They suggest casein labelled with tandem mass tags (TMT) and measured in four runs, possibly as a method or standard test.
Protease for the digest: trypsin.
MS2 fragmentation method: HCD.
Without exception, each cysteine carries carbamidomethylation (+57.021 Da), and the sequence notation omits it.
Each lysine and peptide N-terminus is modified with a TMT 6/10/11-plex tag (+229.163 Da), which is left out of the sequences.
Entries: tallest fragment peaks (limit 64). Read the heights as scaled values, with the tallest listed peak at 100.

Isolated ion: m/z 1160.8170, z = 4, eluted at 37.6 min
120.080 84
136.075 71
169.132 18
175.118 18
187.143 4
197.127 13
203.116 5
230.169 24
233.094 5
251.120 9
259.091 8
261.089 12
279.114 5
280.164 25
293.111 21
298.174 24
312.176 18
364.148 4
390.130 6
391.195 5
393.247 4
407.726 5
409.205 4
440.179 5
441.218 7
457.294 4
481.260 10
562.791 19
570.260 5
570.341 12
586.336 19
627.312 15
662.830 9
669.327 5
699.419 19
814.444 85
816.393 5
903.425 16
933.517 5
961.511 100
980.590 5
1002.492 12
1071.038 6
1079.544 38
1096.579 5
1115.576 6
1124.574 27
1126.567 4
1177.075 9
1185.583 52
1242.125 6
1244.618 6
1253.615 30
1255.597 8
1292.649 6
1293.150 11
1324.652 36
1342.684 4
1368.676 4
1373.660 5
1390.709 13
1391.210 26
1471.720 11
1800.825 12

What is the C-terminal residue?
Arginine [R].

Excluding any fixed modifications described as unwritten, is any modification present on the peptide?
The answer is no.

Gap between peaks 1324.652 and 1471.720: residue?
Peak-to-peak difference 147.068; matches phenylalanine (F), residue mass 147.068.

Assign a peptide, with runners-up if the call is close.
LNEIDFYEAFMEEPVTIPDKPNSEEEIVSFVEEHR (99%)

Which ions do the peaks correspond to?
120.08 F immonium; 136.08 Y immonium; 169.13 PV-CO internal; 175.12 y1; 197.13 PV internal; 230.17 cleaved tag; 233.09 ME-CO internal; 251.12 FM-CO internal; 259.09 EE internal; 261.09 ME internal; 279.11 FM internal; 280.16 PVT-H2O internal; 293.11 YE internal; 298.17 PVT internal; 312.18 y2; 364.15 YEA internal; 390.13 MEE internal; 440.18 FYE internal; 441.22 y3; 457.29 b2; 570.26 y4; 570.34 PDK internal; 586.34 b3; 669.33 y5; 699.42 b4; 814.44 b5; 816.39 y6; 903.43 y7; 933.52 a6; 961.51 b6; 1002.49 y8; 1071.04 y16-NH3 2+; 1079.54 y16 2+; 1096.58 a7; 1115.58 y9; 1124.57 b7; 1177.08 y18-NH3 2+; 1185.58 y18 2+; 1242.13 y19 2+; 1244.62 y10; 1253.62 b8; 1292.65 y20 2+; 1293.15 y20 2+ 13C; 1324.65 b9; 1373.66 y11; 1390.71 y22 2+; 1391.21 y22 2+ 13C; 1471.72 b10; 1800.83 y15

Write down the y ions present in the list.
y1, y2, y3, y4, y5, y6, y7, y8, y9, y10, y11, y15, y16, y18, y19, y20 and y22.